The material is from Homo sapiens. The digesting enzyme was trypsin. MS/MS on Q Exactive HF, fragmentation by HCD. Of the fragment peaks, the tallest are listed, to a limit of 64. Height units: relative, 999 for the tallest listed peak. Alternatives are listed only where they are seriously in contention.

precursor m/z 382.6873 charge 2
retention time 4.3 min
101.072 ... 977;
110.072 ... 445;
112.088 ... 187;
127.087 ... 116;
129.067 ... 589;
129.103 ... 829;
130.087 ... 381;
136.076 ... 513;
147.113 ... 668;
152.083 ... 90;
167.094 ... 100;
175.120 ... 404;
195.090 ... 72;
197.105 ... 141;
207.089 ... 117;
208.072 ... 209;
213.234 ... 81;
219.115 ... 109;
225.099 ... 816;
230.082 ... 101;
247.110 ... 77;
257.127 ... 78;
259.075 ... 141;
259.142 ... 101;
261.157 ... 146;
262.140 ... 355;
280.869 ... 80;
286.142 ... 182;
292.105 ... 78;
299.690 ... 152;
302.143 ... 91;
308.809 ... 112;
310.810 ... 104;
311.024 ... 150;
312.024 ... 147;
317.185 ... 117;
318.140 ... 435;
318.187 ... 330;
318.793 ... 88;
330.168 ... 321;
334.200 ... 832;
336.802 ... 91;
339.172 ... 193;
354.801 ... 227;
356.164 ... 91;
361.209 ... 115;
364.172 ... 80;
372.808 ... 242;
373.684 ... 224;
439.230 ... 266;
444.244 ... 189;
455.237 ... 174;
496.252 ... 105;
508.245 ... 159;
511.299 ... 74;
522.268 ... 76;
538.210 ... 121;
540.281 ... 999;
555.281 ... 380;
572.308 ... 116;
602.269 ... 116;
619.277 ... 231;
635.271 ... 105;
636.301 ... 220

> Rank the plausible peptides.
GAQM[Oxidation]VDK (99%)

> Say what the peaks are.
147.113 y1 +K
262.140 y2 +D
361.209 y3 +V
508.245 y4 +M[Oxidation]
636.301 y5 +Q
129.067 b2 +GA
257.127 b3 +Q
129.103 y1-H2O
130.087 y1-NH3
444.244 y4-CH4SO
572.308 y5-CH4SO
619.277 y5-NH3
439.230 b5-CH4SO
101.072 a2
373.684 precursor-H2O++

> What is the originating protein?
Pleckstrin homology domain-containing family O member 2 (PLEKHO2, Q8TD55), residues 15 to 21.

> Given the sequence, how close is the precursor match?
Against the calculated m/z of 382.6840, the error is +8.6 ppm.

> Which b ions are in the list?
b2 and b3.

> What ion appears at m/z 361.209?
The ion y3 accounts for m/z 361.209: the last 3 residues (VDK), charge 1+.